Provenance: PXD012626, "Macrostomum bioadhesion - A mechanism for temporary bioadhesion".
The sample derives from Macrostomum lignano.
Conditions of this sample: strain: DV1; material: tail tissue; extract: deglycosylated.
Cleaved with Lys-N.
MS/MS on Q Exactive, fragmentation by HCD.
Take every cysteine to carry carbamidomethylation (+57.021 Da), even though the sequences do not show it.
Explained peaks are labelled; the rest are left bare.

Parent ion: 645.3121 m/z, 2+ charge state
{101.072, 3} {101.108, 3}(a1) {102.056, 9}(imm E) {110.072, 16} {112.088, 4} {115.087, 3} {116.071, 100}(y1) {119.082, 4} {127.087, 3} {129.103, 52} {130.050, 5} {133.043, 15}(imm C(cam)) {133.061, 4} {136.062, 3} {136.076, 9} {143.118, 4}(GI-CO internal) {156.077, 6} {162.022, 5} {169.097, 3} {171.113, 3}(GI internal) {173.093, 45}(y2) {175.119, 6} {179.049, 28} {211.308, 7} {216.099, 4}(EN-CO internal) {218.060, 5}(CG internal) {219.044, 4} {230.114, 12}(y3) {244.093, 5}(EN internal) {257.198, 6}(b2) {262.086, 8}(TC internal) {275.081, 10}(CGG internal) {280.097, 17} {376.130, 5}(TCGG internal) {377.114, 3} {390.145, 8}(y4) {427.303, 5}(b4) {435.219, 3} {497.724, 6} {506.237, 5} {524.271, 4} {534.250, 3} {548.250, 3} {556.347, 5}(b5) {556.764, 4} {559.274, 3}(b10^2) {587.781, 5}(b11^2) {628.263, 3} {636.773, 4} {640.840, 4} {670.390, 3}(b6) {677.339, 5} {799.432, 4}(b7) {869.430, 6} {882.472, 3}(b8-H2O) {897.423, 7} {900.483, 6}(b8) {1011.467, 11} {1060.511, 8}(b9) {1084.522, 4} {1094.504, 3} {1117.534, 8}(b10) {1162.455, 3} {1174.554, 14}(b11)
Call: KKGIENETCGGP (strong) or KKGLENETCGGP (very weak)
Elemental formula: C52H88N16O20S; Error: +1.2 ppm; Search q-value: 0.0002; Observed mass: 1288.610 Da